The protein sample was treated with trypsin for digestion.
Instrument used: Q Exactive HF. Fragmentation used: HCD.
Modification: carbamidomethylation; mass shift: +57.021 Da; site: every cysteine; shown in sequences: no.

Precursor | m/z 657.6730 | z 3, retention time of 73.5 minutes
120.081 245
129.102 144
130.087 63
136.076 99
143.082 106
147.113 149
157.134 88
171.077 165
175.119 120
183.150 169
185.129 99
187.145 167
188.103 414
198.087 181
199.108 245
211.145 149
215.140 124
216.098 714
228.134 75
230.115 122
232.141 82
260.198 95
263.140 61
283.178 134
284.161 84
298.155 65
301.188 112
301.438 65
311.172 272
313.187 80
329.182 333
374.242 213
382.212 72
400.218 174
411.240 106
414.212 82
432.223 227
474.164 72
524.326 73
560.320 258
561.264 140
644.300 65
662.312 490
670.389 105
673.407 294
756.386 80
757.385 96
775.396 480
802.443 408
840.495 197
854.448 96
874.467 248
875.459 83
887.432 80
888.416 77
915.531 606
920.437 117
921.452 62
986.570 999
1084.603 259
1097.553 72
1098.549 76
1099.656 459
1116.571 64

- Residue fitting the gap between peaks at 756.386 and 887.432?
  With a residue mass of 131.040, methionine (M) matches the gap of 131.046.

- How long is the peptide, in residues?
  Residues: 19.

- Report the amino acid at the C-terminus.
  The residue is arginine (R).

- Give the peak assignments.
  - 175.119: y1+ +R
- 232.141: y2+ +G
- 432.223: y4+ +AE
- 561.264: y5+ +E
- 662.312: y6+ +T
- 775.396: y7+ +L
- 874.467: y8+ +V
- 1084.603: y10+ +PL
- 230.115: b3+ +TAG
- 756.386: b8+
- 887.432: b9+ +M
- 414.212: y4-H2O+
- 644.300: y6-H2O+
- 757.385: y7-H2O+

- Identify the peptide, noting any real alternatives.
  #1 TAGINGELMPLVLTEAEGR	probable